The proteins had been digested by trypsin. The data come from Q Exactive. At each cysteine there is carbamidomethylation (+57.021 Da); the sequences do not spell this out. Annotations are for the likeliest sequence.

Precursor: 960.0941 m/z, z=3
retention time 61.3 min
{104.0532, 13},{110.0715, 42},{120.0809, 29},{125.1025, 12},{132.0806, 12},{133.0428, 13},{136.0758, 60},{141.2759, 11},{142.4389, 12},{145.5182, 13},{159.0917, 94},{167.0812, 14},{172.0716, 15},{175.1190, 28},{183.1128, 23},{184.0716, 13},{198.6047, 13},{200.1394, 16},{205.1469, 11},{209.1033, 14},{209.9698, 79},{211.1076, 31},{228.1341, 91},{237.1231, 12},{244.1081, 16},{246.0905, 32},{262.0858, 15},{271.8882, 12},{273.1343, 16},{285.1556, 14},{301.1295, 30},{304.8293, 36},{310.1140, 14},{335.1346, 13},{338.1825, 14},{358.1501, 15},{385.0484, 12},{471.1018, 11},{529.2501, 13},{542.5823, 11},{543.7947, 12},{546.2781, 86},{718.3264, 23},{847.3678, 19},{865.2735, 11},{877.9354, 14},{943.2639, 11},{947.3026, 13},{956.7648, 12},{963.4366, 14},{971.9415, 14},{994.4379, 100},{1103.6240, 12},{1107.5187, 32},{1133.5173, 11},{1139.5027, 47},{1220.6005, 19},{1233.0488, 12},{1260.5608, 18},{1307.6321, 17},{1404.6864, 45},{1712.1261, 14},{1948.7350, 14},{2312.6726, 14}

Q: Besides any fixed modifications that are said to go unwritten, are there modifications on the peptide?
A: No, none.

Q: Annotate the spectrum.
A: 175.12: y1, 338.18: y2, 546.28: y4, 718.33: y6, 847.37: y7, 994.44: y8, 1107.52: y9, 1220.60: y10, 1307.63: y11, 1404.69: y12, 971.94: y16(2+), 1260.56: y21(2+), 228.13: b2, 529.25: y4-17, 963.44: y16-17(2+), 211.11: b2-17, 200.14: a2, 172.07: int(GN), 209.10: int(HA), 244.11: int(GW), 246.09: int(NM), 262.09: int(TC), 301.13: int(GWG), 310.11: int(GDH), 335.13: int(GNY), 358.15: int(WGN), 104.05: immonium M, 110.07: immonium H, 120.08: immonium F, 133.04: immonium C(cam), 136.08: immonium Y, 159.09: immonium W

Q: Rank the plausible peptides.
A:
1. LNMGWGNYYTCNPSLIFEGDHAYR - firm

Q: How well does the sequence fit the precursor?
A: The calculated m/z comes out at 960.0952, for an error of -1.2 ppm.